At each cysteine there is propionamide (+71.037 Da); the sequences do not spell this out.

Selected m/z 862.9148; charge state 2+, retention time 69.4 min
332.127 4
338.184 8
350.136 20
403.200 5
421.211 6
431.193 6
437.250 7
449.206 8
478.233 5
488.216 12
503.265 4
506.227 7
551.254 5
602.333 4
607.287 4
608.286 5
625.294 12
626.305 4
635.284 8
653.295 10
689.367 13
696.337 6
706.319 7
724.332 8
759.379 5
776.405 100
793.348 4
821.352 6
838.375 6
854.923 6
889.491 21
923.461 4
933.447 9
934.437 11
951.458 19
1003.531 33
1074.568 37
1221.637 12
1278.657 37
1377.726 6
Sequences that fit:
#1 CM(ox)LSNTTAIAEAWAR (tentative)
#2 SKDTM(ox)EQVTLENWK (speculative)
The fragments do not clearly separate these candidates.
Peak identities, taking the likeliest candidate:
332.127 4 n/a
338.184 8 n/a
350.136 20 n/a
403.200 5 n/a
421.211 6 n/a
431.193 6 n/a
437.250 7 n/a
449.206 8 n/a
478.233 5 n/a
488.216 12 n/a
503.265 4 y4
506.227 7 n/a
551.254 5 n/a
602.333 4 n/a
607.287 4 n/a
608.286 5 n/a
625.294 12 n/a
626.305 4 n/a
635.284 8 n/a
653.295 10 n/a
689.367 13 n/a
696.337 6 n/a
706.319 7 n/a
724.332 8 n/a
759.379 5 n/a
776.405 100 n/a
793.348 4 n/a
821.352 6 n/a
838.375 6 n/a
854.923 6 n/a
889.491 21 n/a
923.461 4 n/a
933.447 9 n/a
934.437 11 n/a
951.458 19 n/a
1003.531 33 n/a
1074.568 37 n/a
1221.637 12 n/a
1278.657 37 n/a
1377.726 6 n/a

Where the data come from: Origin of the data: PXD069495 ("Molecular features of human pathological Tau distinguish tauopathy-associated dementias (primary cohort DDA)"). Sample species: Homo sapiens. The sample: material: cerebral cortex; clinical group: chronic traumatic encephalopathy; extract: sarkosyl-insoluble fraction. Proteolysis: trypsin. The instrument in this experiment was timsTOF Pro.